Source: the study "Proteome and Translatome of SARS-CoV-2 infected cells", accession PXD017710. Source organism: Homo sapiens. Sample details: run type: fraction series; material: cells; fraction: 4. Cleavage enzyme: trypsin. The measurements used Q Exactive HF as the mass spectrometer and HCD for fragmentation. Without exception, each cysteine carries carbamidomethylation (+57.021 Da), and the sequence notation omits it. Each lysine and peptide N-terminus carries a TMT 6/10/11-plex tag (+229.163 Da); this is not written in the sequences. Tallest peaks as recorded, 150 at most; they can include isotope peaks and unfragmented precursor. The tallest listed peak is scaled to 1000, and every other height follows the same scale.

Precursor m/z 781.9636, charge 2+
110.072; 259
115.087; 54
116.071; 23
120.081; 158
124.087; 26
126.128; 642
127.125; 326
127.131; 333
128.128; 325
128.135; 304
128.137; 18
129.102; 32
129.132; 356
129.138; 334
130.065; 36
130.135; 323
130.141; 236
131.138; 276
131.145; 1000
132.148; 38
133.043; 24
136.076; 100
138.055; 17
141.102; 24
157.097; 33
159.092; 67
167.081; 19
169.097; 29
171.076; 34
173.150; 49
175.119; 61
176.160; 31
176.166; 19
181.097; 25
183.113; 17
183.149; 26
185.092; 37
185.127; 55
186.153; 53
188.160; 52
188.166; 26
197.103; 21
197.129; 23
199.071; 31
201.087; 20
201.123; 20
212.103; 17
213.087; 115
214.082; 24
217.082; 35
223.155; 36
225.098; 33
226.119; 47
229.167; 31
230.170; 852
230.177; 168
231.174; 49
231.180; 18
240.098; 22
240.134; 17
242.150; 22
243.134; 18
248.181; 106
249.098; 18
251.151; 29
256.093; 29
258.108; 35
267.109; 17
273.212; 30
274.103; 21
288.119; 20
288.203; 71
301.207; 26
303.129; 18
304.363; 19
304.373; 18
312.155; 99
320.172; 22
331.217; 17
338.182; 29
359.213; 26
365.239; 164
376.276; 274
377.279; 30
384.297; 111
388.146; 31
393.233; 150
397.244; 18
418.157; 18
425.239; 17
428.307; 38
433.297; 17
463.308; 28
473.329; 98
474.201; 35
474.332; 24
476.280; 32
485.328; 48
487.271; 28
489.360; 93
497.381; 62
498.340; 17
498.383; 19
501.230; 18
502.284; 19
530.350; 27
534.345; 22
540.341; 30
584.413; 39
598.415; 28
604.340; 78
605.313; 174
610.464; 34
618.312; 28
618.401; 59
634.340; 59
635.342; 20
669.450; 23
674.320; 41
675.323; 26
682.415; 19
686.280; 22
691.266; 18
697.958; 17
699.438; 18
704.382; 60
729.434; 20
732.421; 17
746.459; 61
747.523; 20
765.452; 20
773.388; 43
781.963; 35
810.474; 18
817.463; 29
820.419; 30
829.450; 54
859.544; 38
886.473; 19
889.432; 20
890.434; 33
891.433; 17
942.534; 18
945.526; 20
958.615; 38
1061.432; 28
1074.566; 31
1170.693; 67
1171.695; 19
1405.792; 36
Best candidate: YPDVIQELK, 99%
Modified residues: only the fixed ones | Theoretical neutral mass: 1561.9121 Da | Precursor mass error: +0.3 ppm | Cleavages seen: 7 of 8 | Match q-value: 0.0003 | Species: Homo sapiens
Ions assigned: 131.15 [tag reporter], 230.17 [cleaved tag], 126.13 [tag reporter], 129.13 [tag reporter], 129.14 [tag reporter], 127.13 [tag reporter], 127.13 [tag reporter], 128.13 [tag reporter], 130.14 [tag reporter], 128.14 [tag reporter], 131.14 [tag reporter], 376.28 [y1], 130.14 [tag reporter], 605.31 [b3], 365.24 [a1], 393.23 [b1], 136.08 [Y immonium], 312.16 [int. PDV], 489.36 [y2], 1170.69 [y8], 746.46 [y4], 704.38 [b4], 618.40 [y3], 231.17 [cleaved tag M+1], 132.15 [tag reporter M+1], 958.62 [y6], 859.54 [y5], 781.96 [precursor++], 1074.57 [b7], 377.28 [y1 M+1], 817.46 [b5], 945.53 [b6], 729.43 [y4-NH3], 1171.70 [y8 M+1], 128.14 [tag reporter], 425.24 [int. PDVI]